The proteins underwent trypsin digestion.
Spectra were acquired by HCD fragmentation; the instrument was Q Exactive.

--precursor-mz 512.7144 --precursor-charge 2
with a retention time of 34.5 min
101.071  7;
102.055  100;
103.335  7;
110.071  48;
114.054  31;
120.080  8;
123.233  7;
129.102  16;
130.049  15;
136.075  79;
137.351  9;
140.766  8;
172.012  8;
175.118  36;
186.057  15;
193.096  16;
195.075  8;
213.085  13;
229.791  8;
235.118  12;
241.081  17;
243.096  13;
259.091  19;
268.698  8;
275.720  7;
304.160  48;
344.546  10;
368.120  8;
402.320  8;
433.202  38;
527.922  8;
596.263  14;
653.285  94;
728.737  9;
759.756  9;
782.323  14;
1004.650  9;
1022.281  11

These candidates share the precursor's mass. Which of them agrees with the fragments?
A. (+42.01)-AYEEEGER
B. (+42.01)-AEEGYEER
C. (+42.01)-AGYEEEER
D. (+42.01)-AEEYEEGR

Pick B, (+42.01)-AEEGYEER. b and y ion matches: 3 for A, 8 for B, 4 for C and 5 for D.

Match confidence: confident, 99%
Peak identities: 102.055 [E immonium] | 114.054 [b(1)] | 136.075 [Y immonium] | 175.118 [y(1)] | 241.081 [internal-EE-H2O] | 243.096 [b(2)] | 259.091 [internal-EE] | 304.160 [y(2)] | 433.202 [y(3)] | 596.263 [y(4)] | 653.285 [y(5)] | 782.323 [y(6)]